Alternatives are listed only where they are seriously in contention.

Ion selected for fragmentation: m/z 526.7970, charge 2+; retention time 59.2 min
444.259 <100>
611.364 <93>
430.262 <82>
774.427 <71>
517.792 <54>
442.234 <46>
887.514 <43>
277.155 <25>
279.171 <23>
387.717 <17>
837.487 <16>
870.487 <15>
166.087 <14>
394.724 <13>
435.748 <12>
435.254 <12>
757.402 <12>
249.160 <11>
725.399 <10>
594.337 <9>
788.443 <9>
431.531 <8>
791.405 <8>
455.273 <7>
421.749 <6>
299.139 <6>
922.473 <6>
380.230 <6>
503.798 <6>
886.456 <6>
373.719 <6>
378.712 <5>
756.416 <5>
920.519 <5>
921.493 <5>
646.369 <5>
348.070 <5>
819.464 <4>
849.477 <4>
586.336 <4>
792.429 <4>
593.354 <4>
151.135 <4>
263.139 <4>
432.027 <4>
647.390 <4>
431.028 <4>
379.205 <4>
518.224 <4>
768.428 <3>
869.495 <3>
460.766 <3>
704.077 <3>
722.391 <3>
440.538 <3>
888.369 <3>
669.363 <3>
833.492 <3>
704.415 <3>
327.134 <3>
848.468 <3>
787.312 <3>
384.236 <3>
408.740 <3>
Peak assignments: y1 +F = 166.09 | y2 +L = 279.17 | y3 +Y = 442.23 | y6 +AGV = 669.36 | y7 +V = 768.43 | b3 +QRV = 384.24 | b4 +A = 455.27 | b6 +GV = 611.36 | b7 +Y = 774.43 | b7^2 = 387.72 | b8 +L = 887.51 | b8^2 = 444.26 | b6-18 = 593.35 | b6-17 = 594.34 | b7-18 = 756.42 | b7-17 = 757.40 | b7-18^2 = 378.71 | b7-17^2 = 379.21 | b8-18 = 869.50 | b8-17 = 870.49 | b8-18^2 = 435.25 | b8-17^2 = 435.75 | p-18^2 = 517.79 | YL-28 internal = 249.16 | VY internal = 263.14 | YL internal = 277.16
Putative peptide: QRVAGVYLF
ID confidence: 99%
Modifications: none
Molecular formula: C50H77N13O12
Theoretical neutral mass: 1051.5815 Da
Error: -1.9 ppm
Cleavages seen: 6 of 8
Source protein: Phosphatidylserine synthase 1 (PTDSS1, P48651)
Order taken from the database: Q1-R2, G5-V6

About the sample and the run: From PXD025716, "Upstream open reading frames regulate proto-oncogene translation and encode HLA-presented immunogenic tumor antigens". Organism of origin: Homo sapiens. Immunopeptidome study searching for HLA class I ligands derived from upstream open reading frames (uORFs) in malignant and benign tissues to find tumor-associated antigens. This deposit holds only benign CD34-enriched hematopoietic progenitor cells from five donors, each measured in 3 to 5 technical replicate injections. Keep in mind that nobody digested this sample with a protease before measuring it. Fragmentation mode: CID.